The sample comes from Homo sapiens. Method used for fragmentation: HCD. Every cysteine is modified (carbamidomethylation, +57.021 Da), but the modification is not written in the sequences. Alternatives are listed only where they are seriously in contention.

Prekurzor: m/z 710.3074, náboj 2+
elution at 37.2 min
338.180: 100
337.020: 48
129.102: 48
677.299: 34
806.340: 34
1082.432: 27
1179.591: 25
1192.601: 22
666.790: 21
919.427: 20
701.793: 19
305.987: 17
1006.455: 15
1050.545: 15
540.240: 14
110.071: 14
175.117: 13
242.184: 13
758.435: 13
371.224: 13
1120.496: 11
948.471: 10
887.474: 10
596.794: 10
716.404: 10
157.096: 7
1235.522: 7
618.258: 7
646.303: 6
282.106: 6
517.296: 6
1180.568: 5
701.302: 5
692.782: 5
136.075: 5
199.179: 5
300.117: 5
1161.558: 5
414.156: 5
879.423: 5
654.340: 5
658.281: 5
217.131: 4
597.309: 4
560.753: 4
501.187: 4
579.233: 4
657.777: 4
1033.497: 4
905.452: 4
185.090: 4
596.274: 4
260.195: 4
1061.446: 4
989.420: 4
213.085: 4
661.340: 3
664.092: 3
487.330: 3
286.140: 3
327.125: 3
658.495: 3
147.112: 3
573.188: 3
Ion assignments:
y2	338.180
y5	677.299
y6	806.340
b10	1082.432
y11(2+)	666.790
y7	919.427
p-17(2+)	701.793
y8	1006.455
y4	540.240
imm(H)	110.071
y1	175.117
y9	1120.496
a2	157.096
y10	1235.522
y10(2+)	618.258
b3-18	282.106
p-18(2+)	701.302
imm(Y)	136.075
b3	300.117
b4	414.156
y11-17(2+)	658.281
y9(2+)	560.753
b5	501.187
y11-18(2+)	657.777
b2	185.090
y8-17	989.420
internal PD	213.085
internal PDN	327.125
Putative peptide: SPDNSIEHSDYR, probability 0.99
Mods: none
Chemical formula: C58H86N18O24
Calculated mass: 1418.6062 Da
Precursor error: -4.2 ppm
Share of listed intensity explained: 53%
Backbone bonds with an ion: 10 of 11
Protein match: Pre-B-cell leukemia transcription factor 2 (PBX2, P40425)
Organism: Homo sapiens
Residues the ladder does not order: S9-D10